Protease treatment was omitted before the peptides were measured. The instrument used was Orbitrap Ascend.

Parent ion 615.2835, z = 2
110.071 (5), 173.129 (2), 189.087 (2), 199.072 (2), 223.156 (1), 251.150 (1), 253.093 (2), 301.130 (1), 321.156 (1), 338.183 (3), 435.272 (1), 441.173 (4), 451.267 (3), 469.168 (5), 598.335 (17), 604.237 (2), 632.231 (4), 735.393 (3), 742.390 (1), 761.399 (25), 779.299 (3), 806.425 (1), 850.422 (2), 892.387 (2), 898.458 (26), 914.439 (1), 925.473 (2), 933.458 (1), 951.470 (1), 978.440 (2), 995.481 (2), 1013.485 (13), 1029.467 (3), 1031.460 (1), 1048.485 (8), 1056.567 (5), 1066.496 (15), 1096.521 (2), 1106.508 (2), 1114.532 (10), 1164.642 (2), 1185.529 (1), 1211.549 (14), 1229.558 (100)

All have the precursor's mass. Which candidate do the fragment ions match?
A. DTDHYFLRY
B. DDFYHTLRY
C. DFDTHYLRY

Choice A, DTDHYFLRY. Matched fragment ions of the b and y series: 12 for A, 6 for B and 6 for C.

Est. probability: 99%
Assigned peaks:
immonium H	110.071
a2	189.087
b2-H2O	199.072
internal DH	253.093
internal HY	301.130
y2-NH3	321.156
y2	338.183
a4	441.173
y3	451.267
b4	469.168
y4	598.335
a5	604.237
b5	632.231
y5	761.399
b6	779.299
b7	892.387
y6	898.458
y7-H2O	995.481
y7	1013.485
b8-NH3	1031.460
b8	1048.485
y8-H2O	1096.521
y8	1114.532
precursor	1229.558